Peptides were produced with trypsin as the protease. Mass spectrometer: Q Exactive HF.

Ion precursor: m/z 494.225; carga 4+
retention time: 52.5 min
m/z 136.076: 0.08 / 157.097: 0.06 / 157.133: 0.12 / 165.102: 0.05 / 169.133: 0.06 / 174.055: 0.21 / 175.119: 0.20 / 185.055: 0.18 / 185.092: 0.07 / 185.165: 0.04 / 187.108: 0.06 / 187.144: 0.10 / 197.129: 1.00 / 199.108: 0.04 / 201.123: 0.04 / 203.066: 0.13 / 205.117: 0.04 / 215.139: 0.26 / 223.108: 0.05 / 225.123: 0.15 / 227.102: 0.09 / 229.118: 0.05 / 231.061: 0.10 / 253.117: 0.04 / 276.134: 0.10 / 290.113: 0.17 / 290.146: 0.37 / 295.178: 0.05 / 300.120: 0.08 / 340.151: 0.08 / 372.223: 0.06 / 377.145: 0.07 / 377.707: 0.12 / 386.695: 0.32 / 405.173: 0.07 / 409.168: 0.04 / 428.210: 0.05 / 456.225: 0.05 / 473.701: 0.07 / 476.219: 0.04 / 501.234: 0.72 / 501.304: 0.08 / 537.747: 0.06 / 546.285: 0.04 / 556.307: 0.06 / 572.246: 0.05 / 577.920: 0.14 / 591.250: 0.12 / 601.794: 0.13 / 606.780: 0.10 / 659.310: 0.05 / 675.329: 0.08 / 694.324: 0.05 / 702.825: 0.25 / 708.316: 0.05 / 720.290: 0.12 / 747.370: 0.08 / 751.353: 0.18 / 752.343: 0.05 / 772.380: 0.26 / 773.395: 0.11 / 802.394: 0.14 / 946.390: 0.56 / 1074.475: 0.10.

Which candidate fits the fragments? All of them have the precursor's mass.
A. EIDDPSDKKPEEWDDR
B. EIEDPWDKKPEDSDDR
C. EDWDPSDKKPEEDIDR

A, namely EIDDPSDKKPEEWDDR. b and y ions matched: 15 for A, 4 for B and 4 for C.

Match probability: 99%
Fragment ions:
175.119	y1 +R
290.146	y2 +D
405.173	y3 +D
591.250	y4 +W
720.290	y5 +E
946.390	y7 +PE
473.701	y7 2+
1074.475	y8 +K
537.747	y8 2+
601.794	y9 2+ +K
659.310	y10 2+ +D
702.825	y11 2+ +S
751.353	y12 2+ +P
501.234	y12 3+
577.920	y14 3+ +DD
694.324	y11-NH3 2+
225.123	b2-H2O
340.151	b3-H2O
215.139	a2
157.097	internal PS-CO
185.055	internal SD-H2O
185.092	internal PS
199.108	internal PE-CO
201.123	internal ID-CO
203.066	internal SD
227.102	internal PE
229.118	internal ID
231.061	internal DD
300.120	internal DPS
372.223	internal DKK
428.210	internal PSDK
556.307	internal PSDKK